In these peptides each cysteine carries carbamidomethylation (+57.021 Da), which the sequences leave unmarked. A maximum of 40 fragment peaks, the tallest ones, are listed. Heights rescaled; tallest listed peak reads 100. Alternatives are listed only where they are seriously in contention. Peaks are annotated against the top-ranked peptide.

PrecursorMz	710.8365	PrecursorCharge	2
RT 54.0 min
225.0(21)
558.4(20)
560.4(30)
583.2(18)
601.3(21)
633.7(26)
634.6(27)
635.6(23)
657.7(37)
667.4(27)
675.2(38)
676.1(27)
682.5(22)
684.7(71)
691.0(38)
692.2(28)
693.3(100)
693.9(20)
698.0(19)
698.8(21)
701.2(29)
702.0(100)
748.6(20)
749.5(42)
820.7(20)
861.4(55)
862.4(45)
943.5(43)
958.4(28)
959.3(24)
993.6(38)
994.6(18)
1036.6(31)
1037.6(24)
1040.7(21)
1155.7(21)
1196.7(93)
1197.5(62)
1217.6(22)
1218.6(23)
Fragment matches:
y5	560.4
y7 +FI	820.7
y9 +TD	1036.6
y10 +C	1196.7
y11 2+ +H	667.4
b2 +SH	225.0
b5 +CTD	601.3
b7 +FI	861.4
b10 +WGI	1217.6
b5-H2O	583.2
prec-H2O 2+	702.0
y9 isotope	1037.6
y10 isotope	1197.5
Proposed peptide: SHCTDFIWGIGK (0.99)
Share of listed intensity explained: 38%; Peptide ends: one end was not made by the enzyme; Order not fixed by the main ion series: T4-D5, F6-I7, W8-I10, G11-K12

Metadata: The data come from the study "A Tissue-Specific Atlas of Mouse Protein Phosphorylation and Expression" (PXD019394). The sample under study is from Mus musculus. Sample details: run type: fraction series; material: brain; extract: whole proteome, in-gel tryptic digest; fraction: 6. Protein cleavage by trypsin. The instrument was LTQ Orbitrap, and the fragmentation method was CID. The fragment scans are low resolution (about ±0.5 m/z).